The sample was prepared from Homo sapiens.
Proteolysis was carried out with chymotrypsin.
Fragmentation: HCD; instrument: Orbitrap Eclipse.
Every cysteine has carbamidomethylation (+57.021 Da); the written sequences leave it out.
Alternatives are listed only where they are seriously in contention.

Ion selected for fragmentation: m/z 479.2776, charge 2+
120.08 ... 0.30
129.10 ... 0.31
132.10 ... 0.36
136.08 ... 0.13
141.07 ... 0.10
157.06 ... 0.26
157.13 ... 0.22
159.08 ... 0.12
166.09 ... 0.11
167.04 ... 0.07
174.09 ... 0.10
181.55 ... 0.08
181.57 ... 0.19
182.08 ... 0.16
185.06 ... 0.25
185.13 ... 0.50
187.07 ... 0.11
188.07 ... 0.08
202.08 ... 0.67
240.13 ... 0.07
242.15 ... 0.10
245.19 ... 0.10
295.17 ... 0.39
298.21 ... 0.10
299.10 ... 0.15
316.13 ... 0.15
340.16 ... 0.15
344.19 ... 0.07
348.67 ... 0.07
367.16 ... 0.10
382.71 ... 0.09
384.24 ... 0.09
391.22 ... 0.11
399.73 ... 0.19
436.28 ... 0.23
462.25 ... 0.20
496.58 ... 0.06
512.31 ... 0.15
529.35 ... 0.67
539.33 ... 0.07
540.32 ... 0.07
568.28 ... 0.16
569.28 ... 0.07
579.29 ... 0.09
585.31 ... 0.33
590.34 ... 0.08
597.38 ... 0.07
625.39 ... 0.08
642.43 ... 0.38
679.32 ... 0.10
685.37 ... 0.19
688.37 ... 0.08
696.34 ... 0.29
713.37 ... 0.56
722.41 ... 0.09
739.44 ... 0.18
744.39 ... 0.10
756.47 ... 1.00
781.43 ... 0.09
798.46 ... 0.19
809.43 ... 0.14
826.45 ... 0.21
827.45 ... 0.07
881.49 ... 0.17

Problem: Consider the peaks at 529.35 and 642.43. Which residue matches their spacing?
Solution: The spacing comes out at 113.08. That corresponds to leucine or isoleucine (L/I), residue mass 113.08.

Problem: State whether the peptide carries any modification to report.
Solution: No, nothing to report.

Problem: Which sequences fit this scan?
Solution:
#1 SNNIRQLL | 99%

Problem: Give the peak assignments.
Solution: y1 132.10, a2 174.09, b2-NH3 185.06, b2 202.08, QL internal 242.15, y2 245.19, b3-NH3 299.10, b3 316.13, b6-NH3²⁺ 348.67, NIR internal 384.24, y4 529.35, b5-NH3 568.28, b5 585.31, y5 642.43, a6 685.37, b6-NH3 696.34, b6 713.37, y6-NH3 739.44, y6 756.47, a7 798.46, b7-NH3 809.43, b7 826.45

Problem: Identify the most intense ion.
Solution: m/z 756.47 = y6; the last 6 residues (NIRQLL), charge 1+.

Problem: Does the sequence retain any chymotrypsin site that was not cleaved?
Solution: 1 altogether: after L7.

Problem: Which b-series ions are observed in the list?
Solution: b2, b3, b5, b6 and b7.

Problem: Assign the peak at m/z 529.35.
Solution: The ion y4 accounts for m/z 529.35: the last 4 residues (RQLL), charge 1+.